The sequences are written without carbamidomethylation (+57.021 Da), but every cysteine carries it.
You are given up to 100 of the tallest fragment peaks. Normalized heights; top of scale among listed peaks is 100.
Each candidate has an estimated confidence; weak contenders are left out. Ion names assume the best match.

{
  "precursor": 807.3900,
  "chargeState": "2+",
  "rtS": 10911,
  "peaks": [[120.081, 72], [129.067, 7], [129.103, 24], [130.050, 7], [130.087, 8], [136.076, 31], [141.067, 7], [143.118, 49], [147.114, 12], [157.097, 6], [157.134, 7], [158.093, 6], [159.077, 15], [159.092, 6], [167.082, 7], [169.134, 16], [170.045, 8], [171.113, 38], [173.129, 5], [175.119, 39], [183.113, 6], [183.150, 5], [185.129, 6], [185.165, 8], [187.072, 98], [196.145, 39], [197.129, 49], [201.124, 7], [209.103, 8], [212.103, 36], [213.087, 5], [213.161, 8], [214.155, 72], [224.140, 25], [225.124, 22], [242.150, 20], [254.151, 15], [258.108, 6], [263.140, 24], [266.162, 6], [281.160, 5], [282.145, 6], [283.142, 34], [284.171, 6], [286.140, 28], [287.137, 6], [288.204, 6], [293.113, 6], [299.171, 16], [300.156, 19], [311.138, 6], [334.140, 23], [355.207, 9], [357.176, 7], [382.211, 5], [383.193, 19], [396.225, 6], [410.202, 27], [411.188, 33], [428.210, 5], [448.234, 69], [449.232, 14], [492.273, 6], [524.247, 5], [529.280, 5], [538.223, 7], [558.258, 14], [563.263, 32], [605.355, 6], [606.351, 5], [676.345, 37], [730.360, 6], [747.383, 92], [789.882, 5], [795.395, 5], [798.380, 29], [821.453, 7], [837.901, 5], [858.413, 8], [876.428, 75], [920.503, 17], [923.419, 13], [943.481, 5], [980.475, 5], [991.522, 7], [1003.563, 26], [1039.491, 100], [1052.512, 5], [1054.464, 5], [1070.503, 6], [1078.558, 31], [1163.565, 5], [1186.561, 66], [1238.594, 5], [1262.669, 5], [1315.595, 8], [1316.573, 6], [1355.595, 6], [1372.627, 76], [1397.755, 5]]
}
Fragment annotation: 175.119 (y1); 288.204 (y2); 448.234 (y3); 563.263 (y4); 676.345 (y5); 747.383 (y6); 876.428 (y7); 1039.491 (y8); 1186.561 (y9); 1315.595 (y10); 1372.627 (y11); 242.150 (b2); 299.171 (b3); 428.210 (b4); 158.093 (y1-NH3); 730.360 (y6-NH3); 858.413 (y7-H2O); 1355.595 (y11-NH3); 224.140 (b2-H2O); 225.124 (b2-NH3); 281.160 (b3-H2O); 282.145 (b3-NH3); 410.202 (b4-H2O); 411.188 (b4-NH3); 558.258 (b5-NH3); 214.155 (a2); 798.380 (precursor-H2O 2+); 143.118 (LG-CO internal); 157.134 (AL-CO internal); 159.077 (GE-CO internal); 171.113 (LG internal); 185.129 (AL internal); 187.072 (GE internal); 283.142 (FY-CO internal); 293.113 (YE internal); 300.156 (LGE internal); 311.138 (FY internal); 334.140 (GEF internal); 120.081 (imm(F)); 136.076 (imm(Y))
Top candidate: QLGEFYEALDCLR (confidence 99%)
Molecular formula: C71H108N18O23S | Theoretical neutral mass: 1612.7555 Da | Intensity explained: 67% | Cleavages seen: 11 of 12 | Observed mass: 1612.765 Da | Stretches of unproven order: Q1-L2

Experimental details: The sample was sourced from Homo sapiens. Recorded for this sample: material: colon mucosa biopsy (sigmoid); clinical group: healthy control; method: nanoLC C18, Q Exactive Plus, positive DDA, label-free. Fragmentation was carried out by HCD.